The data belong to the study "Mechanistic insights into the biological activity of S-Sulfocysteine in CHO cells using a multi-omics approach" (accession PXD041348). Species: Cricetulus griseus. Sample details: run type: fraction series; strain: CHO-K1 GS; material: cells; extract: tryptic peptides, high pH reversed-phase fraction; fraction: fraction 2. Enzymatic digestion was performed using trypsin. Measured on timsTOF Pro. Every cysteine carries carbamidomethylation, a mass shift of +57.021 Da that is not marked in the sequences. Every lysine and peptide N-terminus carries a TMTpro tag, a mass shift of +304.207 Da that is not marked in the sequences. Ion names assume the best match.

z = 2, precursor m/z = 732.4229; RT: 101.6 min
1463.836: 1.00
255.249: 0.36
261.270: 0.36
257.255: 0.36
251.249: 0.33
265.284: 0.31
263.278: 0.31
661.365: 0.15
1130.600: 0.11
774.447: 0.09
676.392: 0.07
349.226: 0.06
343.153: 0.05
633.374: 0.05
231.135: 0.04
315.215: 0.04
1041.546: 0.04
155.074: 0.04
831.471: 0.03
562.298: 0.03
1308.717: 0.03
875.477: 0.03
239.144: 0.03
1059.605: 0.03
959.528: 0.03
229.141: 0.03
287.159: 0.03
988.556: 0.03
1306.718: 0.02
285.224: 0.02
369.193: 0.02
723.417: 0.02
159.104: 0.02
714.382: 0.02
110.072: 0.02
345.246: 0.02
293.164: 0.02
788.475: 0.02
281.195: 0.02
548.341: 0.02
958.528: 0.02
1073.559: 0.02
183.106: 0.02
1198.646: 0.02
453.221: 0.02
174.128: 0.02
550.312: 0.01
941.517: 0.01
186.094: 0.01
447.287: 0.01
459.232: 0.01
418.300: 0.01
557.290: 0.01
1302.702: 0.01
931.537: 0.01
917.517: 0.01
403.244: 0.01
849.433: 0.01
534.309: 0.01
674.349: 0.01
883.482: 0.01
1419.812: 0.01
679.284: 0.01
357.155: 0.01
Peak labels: 418.300 -> b1, 676.392 -> b3, 723.417 -> p-H2O^2, 788.475 -> y8, 875.477 -> b6, 917.517 -> y9, 988.556 -> b7
Candidate: IEEAGAIISTR - uncertain
Neutral mass: 1462.831 Da